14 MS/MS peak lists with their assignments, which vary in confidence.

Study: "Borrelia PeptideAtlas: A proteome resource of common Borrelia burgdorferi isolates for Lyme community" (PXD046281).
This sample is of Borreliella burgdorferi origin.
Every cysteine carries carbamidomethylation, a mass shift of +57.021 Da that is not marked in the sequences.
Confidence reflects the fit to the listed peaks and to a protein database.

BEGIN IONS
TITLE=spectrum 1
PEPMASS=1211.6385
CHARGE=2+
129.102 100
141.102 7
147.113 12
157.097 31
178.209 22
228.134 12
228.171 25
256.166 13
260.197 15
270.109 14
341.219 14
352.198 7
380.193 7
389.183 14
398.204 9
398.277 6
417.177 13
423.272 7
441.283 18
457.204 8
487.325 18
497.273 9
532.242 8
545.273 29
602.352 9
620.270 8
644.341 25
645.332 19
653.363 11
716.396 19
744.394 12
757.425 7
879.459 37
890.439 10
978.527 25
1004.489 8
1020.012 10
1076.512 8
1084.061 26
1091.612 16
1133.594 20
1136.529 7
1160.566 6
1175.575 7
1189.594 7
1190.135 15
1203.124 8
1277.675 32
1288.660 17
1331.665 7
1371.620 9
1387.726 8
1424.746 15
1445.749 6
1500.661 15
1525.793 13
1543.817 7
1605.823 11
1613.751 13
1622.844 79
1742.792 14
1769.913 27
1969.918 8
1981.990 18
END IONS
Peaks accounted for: 129.102 y1-18, 147.113 y1, 260.197 y2, 270.109 internal GPD, 341.219 internal NLI, 398.204 internal KGPD, 417.177 internal GPDF, 457.204 internal PDFP, 487.325 y4, 532.242 internal PTFGE, 602.352 y5, 645.332 internal PTFGEI, 716.396 y6, 879.459 y7, 978.527 y8, 1020.012 y18^2+, 1084.061 y19^2+, 1091.612 y9, 1133.594 y20^2+, 1277.675 y11, 1424.746 y12, 1525.793 y13, 1605.823 y14-17, 1622.844 y14, 1769.913 y15, 1981.990 y17
Candidate: (+42.01)-IVKGPDFPTFGEIVYNDNLIK with an M+1 precursor (prob. 0.99)

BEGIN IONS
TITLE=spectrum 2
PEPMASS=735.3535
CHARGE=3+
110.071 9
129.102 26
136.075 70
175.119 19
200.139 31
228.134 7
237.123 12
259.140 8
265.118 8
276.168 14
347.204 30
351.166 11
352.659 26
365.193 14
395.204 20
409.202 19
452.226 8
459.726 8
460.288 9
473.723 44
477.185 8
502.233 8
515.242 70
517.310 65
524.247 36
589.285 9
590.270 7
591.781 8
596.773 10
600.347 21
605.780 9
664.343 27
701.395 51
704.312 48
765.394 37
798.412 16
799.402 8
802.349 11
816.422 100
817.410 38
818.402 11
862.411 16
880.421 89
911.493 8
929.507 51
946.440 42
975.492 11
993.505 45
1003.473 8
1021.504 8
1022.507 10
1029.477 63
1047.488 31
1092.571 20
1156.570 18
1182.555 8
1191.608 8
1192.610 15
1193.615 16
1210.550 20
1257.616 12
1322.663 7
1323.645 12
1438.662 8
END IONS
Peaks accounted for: 110.071 H immonium, 136.075 Y immonium, 175.119 y1, 200.139 a2, 228.134 b2, 237.123 internal TY-28, 259.140 y2-17, 265.118 internal TY, 276.168 y2, 347.204 y3, 352.659 b6^2+, 365.193 b3, 409.202 b7^2+, 452.226 b4, 460.288 y4, 473.723 b8^2+, 477.185 internal HSHD, 515.242 b9-18^2+, 517.310 y5, 524.247 b9^2+, 589.285 b5, 596.773 b10-18^2+, 600.347 y6-64, 605.780 b10^2+, 664.343 y6, 701.395 y7-64, 704.312 b6, 765.394 y7, 816.422 y8-64, 862.411 y8-18, 880.421 y8, 929.507 y9-64, 946.440 b8, 975.492 y9-18, 993.505 y9, 1029.477 b9-18, 1047.488 b9, 1092.571 y10-64, 1156.570 y10, 1182.555 a10, 1193.615 y11-64, 1210.550 b10, 1257.616 y11, 1322.663 y12-64, 1323.645 b11, 1438.662 b12
Candidate: NIHSHDIETYLDTM(+15.99)GIATR with an M+1 precursor (prob. 0.99)

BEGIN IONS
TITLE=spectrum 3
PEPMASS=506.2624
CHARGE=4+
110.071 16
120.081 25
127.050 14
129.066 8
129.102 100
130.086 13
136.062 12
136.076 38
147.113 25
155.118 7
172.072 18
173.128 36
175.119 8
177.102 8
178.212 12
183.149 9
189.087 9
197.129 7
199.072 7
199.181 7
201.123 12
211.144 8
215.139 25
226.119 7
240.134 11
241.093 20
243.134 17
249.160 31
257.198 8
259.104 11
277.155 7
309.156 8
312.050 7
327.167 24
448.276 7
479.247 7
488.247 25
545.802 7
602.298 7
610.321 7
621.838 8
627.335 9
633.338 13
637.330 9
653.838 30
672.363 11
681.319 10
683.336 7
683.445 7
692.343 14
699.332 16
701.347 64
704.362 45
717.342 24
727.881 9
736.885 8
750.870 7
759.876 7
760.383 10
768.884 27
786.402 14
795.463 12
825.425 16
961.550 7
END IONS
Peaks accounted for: 129.102 y1-18, 130.086 y1-17, 147.113 y1, 172.072 b2, 241.093 b3-18, 259.104 b3, 545.802 y9^2+, 610.321 y10^2+, 621.838 y11-64^2+, 633.338 y5, 653.838 y11^2+, 672.363 y12-64^2+, 704.362 y12^2+, 736.885 y13-64^2+, 759.876 y13-18^2+, 760.383 y13-18^2+ M+1, 768.884 y13^2+, 825.425 y14^2+, 961.550 y8
Candidate: GNSILETSEESIKKPM(+15.99)NK with an M+1 precursor (prob. 0.99)

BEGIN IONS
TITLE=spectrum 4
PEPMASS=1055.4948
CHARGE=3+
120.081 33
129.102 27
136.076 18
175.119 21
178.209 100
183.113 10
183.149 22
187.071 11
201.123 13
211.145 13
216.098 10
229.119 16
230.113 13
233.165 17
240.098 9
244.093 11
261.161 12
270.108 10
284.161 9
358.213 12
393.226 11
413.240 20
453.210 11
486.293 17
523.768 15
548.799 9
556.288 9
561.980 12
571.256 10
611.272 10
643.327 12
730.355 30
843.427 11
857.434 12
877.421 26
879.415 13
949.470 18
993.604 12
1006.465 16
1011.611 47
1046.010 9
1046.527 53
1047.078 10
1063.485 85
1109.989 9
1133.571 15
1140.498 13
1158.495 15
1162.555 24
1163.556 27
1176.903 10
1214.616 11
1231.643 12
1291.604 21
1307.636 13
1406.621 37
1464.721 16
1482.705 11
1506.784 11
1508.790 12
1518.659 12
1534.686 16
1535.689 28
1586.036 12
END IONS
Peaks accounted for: -
Candidate: unknown

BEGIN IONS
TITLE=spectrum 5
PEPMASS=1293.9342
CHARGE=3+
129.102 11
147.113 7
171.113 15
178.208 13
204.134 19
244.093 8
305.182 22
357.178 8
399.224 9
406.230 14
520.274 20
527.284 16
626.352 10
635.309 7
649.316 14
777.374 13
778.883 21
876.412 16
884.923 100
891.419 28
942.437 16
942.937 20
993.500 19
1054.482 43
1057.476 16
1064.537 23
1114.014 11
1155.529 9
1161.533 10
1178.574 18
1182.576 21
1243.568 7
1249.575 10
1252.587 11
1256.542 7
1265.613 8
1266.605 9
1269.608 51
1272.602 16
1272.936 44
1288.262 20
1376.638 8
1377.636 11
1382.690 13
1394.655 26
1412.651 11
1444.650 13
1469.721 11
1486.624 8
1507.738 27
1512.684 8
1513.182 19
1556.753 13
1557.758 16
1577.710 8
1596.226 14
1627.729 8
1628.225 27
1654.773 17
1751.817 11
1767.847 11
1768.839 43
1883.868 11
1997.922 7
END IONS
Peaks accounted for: 129.102 y1-18, 147.113 y1, 171.113 b2, 204.134 y2, 244.093 internal DQ, 305.182 y3, 357.178 internal LDQ, 399.224 b4, 406.230 y4, 520.274 y5, 527.284 b5, 626.352 b6, 635.309 y11^2+, 649.316 y6, 777.374 y7, 778.883 y14^2+, 876.412 y16-17^2+, 884.923 y16^2+, 891.419 y8, 942.437 y17^2+, 942.937 y17^2+ M+1, 993.500 b9, 1054.482 y9, 1064.537 b10, 1178.574 b11, 1182.576 y10, 1243.568 y22^2+, 1252.587 y11-17, 1265.613 b12, 1266.605 b12 M+1, 1269.608 y11, 1272.602 precursor-64^3+, 1272.936 precursor-64^3+ M+1, 1288.262 precursor-17^3+, 1376.638 b13-18, 1377.636 b13-17, 1382.690 y12, 1394.655 b13, 1469.721 y13, 1507.738 b14, 1512.684 y27^2+, 1513.182 y27^2+ M+1, 1556.753 y14, 1557.758 y14 M+1, 1627.729 y29^2+, 1628.225 y29^2+ M+1, 1654.773 b15, 1751.817 y16-17, 1767.847 b16, 1768.839 y16, 1883.868 y17
Candidate: VALDQVTEHANSELM(+15.99)LNDDPDSSISKYNQENTTGK (prob. 0.99)

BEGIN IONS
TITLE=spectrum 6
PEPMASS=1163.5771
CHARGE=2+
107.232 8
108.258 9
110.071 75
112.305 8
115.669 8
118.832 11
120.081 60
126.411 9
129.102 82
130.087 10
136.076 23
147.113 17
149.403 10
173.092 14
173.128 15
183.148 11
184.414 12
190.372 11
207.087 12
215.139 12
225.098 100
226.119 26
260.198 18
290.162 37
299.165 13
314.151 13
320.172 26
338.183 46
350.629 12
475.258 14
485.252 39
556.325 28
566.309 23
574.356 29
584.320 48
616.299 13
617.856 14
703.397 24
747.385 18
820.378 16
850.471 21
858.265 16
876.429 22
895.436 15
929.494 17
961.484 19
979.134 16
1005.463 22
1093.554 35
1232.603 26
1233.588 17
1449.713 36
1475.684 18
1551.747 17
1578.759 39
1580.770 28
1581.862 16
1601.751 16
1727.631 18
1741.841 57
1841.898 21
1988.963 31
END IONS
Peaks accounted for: 110.071 H immonium, 120.081 F immonium, 129.102 y1-18, 130.087 y1-17, 136.076 Y immonium, 147.113 y1, 207.087 b2-18, 225.098 b2, 260.198 y2, 320.172 b3-18, 338.183 b3, 485.252 b4, 556.325 a5, 566.309 b5-18, 574.356 y5, 584.320 b5, 703.397 y6, 747.385 b6, 850.471 y7, 876.429 b7, 1005.463 b8, 1093.554 y9, 1232.603 b10, 1233.588 b10 M+1, 1449.713 y12, 1475.684 b12, 1578.759 y13, 1741.841 y14
Candidate: HSIFVYEENINEFESNLLK with an M+1 precursor (prob. 0.90)

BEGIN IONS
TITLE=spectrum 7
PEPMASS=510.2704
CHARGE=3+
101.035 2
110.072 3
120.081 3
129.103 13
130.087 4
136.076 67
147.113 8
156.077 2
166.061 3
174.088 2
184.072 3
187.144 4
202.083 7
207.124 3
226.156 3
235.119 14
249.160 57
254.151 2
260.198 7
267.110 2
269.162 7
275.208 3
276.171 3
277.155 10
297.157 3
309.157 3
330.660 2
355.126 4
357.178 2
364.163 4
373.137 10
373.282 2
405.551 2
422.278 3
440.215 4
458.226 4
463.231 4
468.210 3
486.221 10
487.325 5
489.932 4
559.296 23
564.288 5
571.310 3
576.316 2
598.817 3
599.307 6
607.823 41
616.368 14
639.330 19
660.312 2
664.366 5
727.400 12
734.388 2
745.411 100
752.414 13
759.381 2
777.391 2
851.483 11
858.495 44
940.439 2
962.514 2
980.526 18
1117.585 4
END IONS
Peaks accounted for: 110.072 H immonium, 120.081 F immonium, 129.103 y1-18, 130.087 y1-17, 147.113 y1, 275.208 y2, 364.163 internal PHE, 405.551 y10^3+, 422.278 y3, 463.231 internal PHEV, 559.296 y9^2+, 576.316 internal PHEVI, 598.817 y10-18^2+, 599.307 y10-17^2+, 607.823 y10^2+, 639.330 y5, 664.366 y11^2+, 752.414 y6, 851.483 y7, 962.514 y8-18, 980.526 y8, 1117.585 y9
Candidate: (+42.01)-GTLPHEVIGCFKK with an M+1 precursor (prob. 0.99)

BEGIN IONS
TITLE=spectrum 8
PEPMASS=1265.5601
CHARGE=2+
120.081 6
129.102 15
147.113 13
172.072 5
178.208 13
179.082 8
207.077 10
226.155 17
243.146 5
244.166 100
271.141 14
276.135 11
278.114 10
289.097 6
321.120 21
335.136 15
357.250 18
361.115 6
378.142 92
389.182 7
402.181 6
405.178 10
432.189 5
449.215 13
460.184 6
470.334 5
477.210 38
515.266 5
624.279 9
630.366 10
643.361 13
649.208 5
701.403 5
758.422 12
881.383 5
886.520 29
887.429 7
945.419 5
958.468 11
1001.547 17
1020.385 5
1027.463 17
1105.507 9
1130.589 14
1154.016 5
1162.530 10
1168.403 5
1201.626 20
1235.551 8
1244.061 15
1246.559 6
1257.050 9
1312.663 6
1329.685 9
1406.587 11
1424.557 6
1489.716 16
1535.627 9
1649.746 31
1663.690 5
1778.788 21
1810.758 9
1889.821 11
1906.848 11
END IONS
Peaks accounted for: 120.081 F immonium, 129.102 y1-18, 147.113 y1, 226.155 y2-18, 244.166 y2, 276.135 internal FQ, 289.097 internal CQ, 357.250 y3, 402.181 internal GACL, 405.178 internal FQE, 470.334 y4, 630.366 y5, 701.403 y6, 758.422 y7, 886.520 y8, 945.419 y16-17^2+, 1001.547 y9, 1027.463 y17^2+, 1105.507 y19^2+, 1130.589 y10, 1154.016 y20-18^2+, 1201.626 y11, 1257.050 precursor-17^2+, 1312.663 y12-17, 1329.685 y12, 1489.716 y13, 1649.746 y14, 1778.788 y15, 1889.821 y16-17, 1906.848 y16
Candidate: (+42.01)-YN(+0.98)GVFQECCQAEDKGACLLPK (prob. 0.99)

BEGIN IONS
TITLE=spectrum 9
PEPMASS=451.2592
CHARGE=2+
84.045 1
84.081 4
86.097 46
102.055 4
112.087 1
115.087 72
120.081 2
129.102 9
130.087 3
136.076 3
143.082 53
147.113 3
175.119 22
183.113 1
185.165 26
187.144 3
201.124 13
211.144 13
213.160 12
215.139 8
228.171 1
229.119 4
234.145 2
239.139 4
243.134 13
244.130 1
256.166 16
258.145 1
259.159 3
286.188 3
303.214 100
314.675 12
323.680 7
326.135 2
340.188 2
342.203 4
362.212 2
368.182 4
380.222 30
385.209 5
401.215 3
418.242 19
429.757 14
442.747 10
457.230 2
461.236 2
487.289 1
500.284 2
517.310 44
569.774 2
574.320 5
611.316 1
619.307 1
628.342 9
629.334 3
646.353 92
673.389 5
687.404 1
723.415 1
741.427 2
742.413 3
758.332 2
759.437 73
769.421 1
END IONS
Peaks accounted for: 84.045 E-18 immonium, 84.081 K-17 immonium, 86.097 L/I immonium, 102.055 E immonium, 112.087 R-17 immonium, 175.119 y1, 201.124 internal EV-28, 215.139 internal LE-28, 229.119 internal EV, 243.134 internal LE, 244.130 internal DK, 259.159 y4^2+, 286.188 y2-17, 303.214 y2, 314.675 y5-18^2+, 323.680 y5^2+, 342.203 internal LEV, 380.222 y6^2+, 401.215 y3-17, 418.242 y3, 457.230 internal LEVD, 500.284 y4-17, 517.310 y4, 628.342 y5-18, 646.353 y5, 741.427 y6-18, 742.413 y6-17, 759.437 y6
Candidate: (+42.01)-VLEVDKR with an M+1 precursor (prob. 0.90)

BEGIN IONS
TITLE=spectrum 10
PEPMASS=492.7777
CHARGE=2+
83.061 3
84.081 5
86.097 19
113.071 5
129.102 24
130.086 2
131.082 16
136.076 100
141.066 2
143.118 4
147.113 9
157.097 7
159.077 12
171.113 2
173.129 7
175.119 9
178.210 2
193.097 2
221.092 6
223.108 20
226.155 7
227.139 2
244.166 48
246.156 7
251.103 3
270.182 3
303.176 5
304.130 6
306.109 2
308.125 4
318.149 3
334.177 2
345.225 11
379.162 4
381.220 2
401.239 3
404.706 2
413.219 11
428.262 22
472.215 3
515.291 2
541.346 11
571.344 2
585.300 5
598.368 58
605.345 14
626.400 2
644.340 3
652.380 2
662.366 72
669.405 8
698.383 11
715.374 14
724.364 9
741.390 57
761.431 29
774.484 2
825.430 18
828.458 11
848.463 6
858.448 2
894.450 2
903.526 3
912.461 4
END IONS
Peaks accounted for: -
Candidate: none found

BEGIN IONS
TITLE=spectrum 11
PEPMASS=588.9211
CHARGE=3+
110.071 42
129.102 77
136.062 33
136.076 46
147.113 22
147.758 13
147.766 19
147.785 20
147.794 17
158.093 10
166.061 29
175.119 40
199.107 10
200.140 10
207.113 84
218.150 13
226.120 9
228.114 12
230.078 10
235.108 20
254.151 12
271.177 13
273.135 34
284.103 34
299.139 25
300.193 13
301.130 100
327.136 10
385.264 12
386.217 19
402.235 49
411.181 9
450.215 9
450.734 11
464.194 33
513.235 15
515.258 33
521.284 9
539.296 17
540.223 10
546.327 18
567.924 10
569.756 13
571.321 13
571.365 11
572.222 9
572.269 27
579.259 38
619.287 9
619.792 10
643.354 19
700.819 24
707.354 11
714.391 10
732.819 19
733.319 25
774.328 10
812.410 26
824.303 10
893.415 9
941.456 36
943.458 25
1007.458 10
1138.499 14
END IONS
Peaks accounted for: 110.071 H immonium, 136.076 Y immonium, 158.093 y1-17, 175.119 y1, 273.135 a2, 301.130 b2, 386.217 y4-64, 450.215 y4, 464.194 b3, 515.258 y5-64, 569.756 y10^2+, 572.222 internal YYMN, 579.259 y5, 643.354 y6-64, 700.819 y12-64^2+, 707.354 y6, 714.391 y7-64, 732.819 y12^2+, 733.319 y12^2+ M+1, 893.415 y8, 943.458 y9-64, 1007.458 y9, 1138.499 y10
Candidate: YHYYMNDAKEAM(+15.99)GR (prob. 0.99)

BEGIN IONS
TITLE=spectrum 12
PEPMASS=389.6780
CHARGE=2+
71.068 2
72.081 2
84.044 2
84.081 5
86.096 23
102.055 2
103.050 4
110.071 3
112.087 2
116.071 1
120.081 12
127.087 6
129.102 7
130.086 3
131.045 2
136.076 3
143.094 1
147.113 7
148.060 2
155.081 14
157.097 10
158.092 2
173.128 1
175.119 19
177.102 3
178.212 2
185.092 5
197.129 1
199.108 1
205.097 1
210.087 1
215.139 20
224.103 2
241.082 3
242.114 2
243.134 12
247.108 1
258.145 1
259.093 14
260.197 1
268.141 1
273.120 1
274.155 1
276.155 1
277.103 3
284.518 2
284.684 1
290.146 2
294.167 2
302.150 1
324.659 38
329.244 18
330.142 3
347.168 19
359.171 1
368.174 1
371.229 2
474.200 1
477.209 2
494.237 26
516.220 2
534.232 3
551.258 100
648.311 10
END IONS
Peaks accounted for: 102.055 a1, 112.087 R-17 immonium, 120.081 F immonium, 127.087 internal PG-28, 155.081 internal PG, 158.092 y1-17, 175.119 y1, 177.102 internal GF-28, 199.108 a2, 205.097 internal GF, 273.120 y2-17, 290.146 y2, 302.150 internal PGF, 324.659 y6^2+, 330.142 y3-17, 347.168 y3, 359.171 internal PGFG, 474.200 internal PGFGD, 477.209 y4-17, 494.237 y4, 534.232 y5-17, 551.258 y5, 648.311 y6
Candidate: (+42.01)-SPGFGDR with an M+1 precursor (prob. 0.90)

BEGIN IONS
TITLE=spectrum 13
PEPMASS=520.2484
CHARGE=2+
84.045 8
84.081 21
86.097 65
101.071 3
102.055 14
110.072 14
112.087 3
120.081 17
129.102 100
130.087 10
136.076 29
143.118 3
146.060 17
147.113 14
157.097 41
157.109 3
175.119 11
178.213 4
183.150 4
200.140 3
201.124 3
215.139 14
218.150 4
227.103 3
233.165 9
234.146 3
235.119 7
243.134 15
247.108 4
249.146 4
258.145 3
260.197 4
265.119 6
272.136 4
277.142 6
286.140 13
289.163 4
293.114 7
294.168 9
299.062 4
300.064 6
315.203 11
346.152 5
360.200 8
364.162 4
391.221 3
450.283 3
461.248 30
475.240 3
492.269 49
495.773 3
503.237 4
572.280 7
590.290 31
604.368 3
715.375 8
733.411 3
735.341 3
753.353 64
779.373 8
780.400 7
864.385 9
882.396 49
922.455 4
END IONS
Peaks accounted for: 84.045 E-18 immonium, 86.097 L/I immonium, 102.055 E immonium, 112.087 R-17 immonium, 136.076 Y immonium, 157.109 y1-18, 175.119 y1, 272.136 y2-17, 289.163 y2, 360.200 y3, 461.248 y4, 572.280 y5-18, 590.290 y5, 735.341 y6-18, 753.353 y6, 864.385 y7-18, 882.396 y7
Candidate: (+42.01)-IEYETANR with an M+2 precursor (prob. 0.99)

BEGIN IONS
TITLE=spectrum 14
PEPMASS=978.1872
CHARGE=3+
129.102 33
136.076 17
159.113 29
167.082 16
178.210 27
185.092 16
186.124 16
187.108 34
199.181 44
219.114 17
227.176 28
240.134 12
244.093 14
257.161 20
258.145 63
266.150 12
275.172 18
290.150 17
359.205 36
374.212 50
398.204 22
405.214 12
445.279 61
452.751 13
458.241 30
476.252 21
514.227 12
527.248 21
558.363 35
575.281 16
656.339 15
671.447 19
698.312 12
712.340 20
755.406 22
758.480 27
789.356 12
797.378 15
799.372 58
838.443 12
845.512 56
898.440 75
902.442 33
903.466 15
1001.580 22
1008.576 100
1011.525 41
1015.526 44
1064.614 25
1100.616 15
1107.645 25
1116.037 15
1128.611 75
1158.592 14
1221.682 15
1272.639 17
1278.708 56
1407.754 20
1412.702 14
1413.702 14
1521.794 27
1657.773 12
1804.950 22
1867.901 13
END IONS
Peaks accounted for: 129.102 y1-18, 136.076 Y immonium, 159.113 internal SV-28, 167.082 internal PS-18, 185.092 internal PS, 187.108 internal SV, 199.181 a2, 227.176 b2, 244.093 internal NE, 257.161 y2-18, 258.145 y2-17, 275.172 y2, 374.212 b3, 398.204 internal PSVN, 445.279 y4, 527.248 internal PSVNE, 558.363 y5, 671.447 y6, 758.480 y7, 845.512 y8, 1008.576 y9, 1015.526 b9, 1064.614 b10-64, 1100.616 a10, 1107.645 y10, 1128.611 b10, 1221.682 y11, 1278.708 y12, 1407.754 y13, 1521.794 y14, 1804.950 y17
Candidate: LIM(+15.99)VGDKNQLPSVNEGNVYSSLLGIQK (prob. 0.99)